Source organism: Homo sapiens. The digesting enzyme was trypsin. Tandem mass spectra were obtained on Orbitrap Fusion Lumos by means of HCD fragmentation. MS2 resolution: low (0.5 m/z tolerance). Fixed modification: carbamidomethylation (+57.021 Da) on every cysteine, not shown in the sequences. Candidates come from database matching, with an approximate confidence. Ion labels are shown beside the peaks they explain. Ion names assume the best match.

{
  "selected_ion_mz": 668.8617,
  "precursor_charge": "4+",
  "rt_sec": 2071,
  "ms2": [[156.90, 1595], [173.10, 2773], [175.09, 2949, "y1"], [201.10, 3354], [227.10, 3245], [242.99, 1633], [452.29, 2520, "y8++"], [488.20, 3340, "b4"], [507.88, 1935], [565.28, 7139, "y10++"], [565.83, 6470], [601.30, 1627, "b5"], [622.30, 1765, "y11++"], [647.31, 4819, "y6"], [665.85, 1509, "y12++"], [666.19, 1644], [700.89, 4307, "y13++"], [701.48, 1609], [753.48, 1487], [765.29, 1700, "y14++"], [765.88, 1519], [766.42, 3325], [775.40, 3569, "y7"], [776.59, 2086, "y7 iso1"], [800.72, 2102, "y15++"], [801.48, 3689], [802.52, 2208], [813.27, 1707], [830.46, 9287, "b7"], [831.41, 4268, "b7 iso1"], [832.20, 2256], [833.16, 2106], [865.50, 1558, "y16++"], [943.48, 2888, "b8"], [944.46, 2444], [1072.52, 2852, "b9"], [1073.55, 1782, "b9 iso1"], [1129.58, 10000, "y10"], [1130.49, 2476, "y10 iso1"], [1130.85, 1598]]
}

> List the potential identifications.
KPYVLNDLEAEASLPEKKGNTLSR, probability 0.99